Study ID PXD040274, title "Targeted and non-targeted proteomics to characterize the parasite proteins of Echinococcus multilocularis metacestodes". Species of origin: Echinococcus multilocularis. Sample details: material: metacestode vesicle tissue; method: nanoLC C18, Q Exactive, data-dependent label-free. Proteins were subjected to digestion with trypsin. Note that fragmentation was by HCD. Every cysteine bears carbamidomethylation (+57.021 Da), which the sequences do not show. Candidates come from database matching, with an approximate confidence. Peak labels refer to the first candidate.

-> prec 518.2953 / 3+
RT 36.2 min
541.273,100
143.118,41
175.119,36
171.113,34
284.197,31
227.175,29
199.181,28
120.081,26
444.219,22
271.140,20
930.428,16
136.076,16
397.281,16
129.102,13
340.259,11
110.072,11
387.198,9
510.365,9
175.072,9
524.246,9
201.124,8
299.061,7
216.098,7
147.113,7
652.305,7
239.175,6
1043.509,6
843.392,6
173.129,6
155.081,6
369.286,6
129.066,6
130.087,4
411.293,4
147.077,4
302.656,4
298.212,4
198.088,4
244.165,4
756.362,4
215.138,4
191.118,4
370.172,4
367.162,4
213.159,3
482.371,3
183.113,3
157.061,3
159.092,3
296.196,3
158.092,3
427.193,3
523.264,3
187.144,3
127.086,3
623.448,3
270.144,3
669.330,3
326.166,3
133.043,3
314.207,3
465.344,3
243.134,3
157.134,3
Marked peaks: 175.119 (y1), 387.198 (y3), 444.219 (y4), 541.273 (y5), 271.140 (y5 2+), 669.330 (y6), 756.362 (y7), 843.392 (y8), 930.428 (y9), 1043.509 (y10), 171.113 (b2), 284.197 (b3), 397.281 (b4), 510.365 (b5), 623.448 (b6), 158.092 (y1-NH3), 370.172 (y3-NH3), 427.193 (y4-NH3), 523.264 (y5-H2O), 524.246 (y5-NH3), 652.305 (y6-NH3), 326.166 (y6-H2O 2+), 143.118 (a2), 369.286 (a4), 482.371 (a5), 127.086 (internal PG-CO), 147.077 (internal SS-CO), 155.081 (internal PG), 157.061 (internal SS-H2O), 173.129 (internal LS-CO), 175.072 (internal SS), 183.113 (internal LS-H2O), 198.088 (internal SQ-H2O), 199.181 (internal LL-CO), 201.124 (internal LS), 213.159 (internal VL), 216.098 (internal SQ), 227.175 (internal LL), 296.196 (internal LLS-H2O), 314.207 (internal LLS), 340.259 (internal LLL), 367.162 (internal PGPD)
What it could be: {"AVLLLLSSSQPGPDR": "secure"}
Mods: none
Share of listed intensity explained: 79%
Cleavages seen: 12 of 14
Stretches of unproven order: A1-V2, P13-D14